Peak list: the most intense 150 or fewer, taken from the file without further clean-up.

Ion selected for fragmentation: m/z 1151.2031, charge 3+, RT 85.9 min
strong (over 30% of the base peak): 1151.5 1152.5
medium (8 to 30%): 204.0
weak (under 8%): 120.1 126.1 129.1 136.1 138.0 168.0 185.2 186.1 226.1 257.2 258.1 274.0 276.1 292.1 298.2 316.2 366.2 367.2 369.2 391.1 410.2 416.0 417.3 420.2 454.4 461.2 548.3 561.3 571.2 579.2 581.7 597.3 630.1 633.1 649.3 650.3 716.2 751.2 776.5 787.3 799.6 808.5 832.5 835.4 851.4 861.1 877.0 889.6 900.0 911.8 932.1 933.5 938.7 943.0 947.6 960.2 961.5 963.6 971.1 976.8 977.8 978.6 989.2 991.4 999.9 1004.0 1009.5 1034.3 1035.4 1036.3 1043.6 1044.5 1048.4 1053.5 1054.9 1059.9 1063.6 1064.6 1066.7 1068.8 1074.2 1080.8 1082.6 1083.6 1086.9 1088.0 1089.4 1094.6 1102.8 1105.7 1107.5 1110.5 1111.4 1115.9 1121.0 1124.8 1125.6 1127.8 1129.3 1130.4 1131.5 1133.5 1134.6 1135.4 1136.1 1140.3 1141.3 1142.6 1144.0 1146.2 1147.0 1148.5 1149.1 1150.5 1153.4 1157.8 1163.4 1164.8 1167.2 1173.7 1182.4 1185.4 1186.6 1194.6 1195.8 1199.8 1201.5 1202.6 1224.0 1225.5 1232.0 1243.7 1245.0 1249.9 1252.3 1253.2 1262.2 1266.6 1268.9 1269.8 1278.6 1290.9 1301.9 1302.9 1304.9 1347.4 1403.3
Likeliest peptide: DGENYATVVGYSAFLHCEFFASPEAVVSWQK, probability 99%
Modifications: none
Molecular formula: C159H223N37O48S
Error: +0.2 ppm
Intensity explained: 10%
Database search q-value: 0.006
From protein: Neural cell adhesion molecule L1-like protein (CHL1, O00533)
Organism: Homo sapiens
Neutral mass: 3450.587 Da
Order not fixed by the main ion series: D1-N4, A6-T7, G10-F20, P23-V26, Q30-K31
Fragment ions:
120.1  imm F
136.1  imm Y
138.0  y2++
274.0  a3
416.0  b4
461.2  y3
548.3  y4
579.2  b5
751.2  b7
1043.6  y9
1044.5  y9 isotope
1130.4  y10
1131.5  y10 isotope
1201.5  y11
1252.3  y22++
1301.9  y23++
1403.3  b26++

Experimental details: The sample was taken from Homo sapiens. CSF (1 mL) taken before anesthetic administration, centrifuged within one hour, stored at -80 °C; label-free LC-MS/MS on an Orbitrap Fusion Lumos. The sample: material: cerebrospinal fluid; clinical group: non-pregnant. Proteins were subjected to digestion with trypsin. Note that the data were acquired on Orbitrap Fusion Lumos with HCD fragmentation. Fragment masses are of low resolution, good to about 0.5 m/z.